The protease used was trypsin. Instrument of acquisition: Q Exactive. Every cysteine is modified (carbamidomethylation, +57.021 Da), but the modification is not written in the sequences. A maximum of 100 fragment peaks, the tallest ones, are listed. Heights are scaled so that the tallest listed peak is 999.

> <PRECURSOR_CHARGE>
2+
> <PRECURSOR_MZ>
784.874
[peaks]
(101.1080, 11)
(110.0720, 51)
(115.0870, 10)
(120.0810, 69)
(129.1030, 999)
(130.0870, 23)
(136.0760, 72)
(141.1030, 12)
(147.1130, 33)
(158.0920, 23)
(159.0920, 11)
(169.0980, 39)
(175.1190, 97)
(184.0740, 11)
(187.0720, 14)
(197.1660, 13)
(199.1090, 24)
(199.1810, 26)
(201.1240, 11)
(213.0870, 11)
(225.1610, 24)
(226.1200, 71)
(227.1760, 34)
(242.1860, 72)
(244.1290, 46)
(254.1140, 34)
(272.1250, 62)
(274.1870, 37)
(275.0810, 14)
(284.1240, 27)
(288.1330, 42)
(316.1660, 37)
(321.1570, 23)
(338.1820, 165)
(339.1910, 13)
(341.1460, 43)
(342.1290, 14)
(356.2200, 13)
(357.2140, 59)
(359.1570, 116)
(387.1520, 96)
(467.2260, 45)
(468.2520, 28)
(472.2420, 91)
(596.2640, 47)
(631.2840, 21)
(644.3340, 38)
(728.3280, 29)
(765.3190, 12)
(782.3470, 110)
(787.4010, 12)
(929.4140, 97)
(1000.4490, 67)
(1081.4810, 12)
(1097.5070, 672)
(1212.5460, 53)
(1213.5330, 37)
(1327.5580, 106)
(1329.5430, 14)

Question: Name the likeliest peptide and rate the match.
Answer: IKDDPAFWEEYR
Reliability: 99%

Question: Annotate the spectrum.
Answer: 175.1190 (y1+) | 338.1820 (y2+) | 467.2260 (y3+) | 596.2640 (y4+) | 782.3470 (y5+) | 929.4140 (y6+) | 1000.4490 (y7+) | 1097.5070 (y8+) | 1212.5460 (y9+) | 1327.5580 (y10+) | 728.3280 (y11++) | 242.1860 (b2+) | 357.2140 (b3+) | 472.2420 (b4+) | 787.4010 (b7+) | 158.0920 (y1-NH3+) | 321.1570 (y2-NH3+) | 765.3190 (y5-NH3+) | 225.1610 (b2-NH3+) | 141.1030 (PA-CO internal) | 169.0980 (PA internal) | 213.0870 (DP internal) | 244.1290 (KD internal) | 284.1240 (DPA internal) | 316.1660 (PAF internal) | 359.1570 (KDD internal) | 631.2840 (PAFWE internal) | 101.1080 (imm K) | 120.0810 (imm F) | 136.0760 (imm Y) | 159.0920 (imm W)

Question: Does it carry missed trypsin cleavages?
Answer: Yes, 1; the enzyme did not cut after K2.

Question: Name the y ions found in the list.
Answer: y1, y2, y3, y4, y5, y6, y7, y8, y9, y10 and y11.